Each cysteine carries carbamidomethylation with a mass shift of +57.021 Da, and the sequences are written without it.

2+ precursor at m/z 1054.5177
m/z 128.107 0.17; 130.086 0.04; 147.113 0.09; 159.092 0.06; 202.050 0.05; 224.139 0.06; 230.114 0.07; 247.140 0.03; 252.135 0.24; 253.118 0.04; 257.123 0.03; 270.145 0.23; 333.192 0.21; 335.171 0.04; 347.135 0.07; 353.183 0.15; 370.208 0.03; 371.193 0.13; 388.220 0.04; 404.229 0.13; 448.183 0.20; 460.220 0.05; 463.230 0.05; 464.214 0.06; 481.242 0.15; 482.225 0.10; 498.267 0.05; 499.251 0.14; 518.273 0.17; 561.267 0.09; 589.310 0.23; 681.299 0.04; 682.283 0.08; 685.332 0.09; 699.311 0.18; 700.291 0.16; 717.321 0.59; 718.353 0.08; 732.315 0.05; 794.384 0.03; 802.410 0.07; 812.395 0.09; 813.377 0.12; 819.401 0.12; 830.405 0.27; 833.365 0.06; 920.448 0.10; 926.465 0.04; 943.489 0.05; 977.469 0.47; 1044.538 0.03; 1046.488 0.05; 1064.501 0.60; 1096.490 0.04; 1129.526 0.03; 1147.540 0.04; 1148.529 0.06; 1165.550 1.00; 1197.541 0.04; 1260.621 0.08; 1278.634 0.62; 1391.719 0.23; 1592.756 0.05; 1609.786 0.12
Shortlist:
1) [Acetyl]-NLVSWTSIISGYAMHGMAK, probability 0.35
2) another sequence or form, probability 0.65
Fragment annotation:
147.113  y1
1165.550  y11
1278.634  y12
270.145  b2
830.405  b7
943.489  b8
130.086  y1-NH3
1147.540  y11-H2O
1148.529  y11-NH3
1260.621  y12-H2O
252.135  b2-H2O
253.118  b2-NH3
812.395  b7-H2O
813.377  b7-NH3
926.465  b8-NH3
802.410  a7
159.092  imm(W)

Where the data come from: The sample originates from Nicotiana benthamiana. Sample details: material: leaf; extract: streptavidin-enriched biotinylated proteins; treatment: biotin labelling; method: Q Exactive HF, top7; pooled peak list. Protease for the digest: trypsin. Fragments with a clear isotope pattern were recalculated as singly charged ions.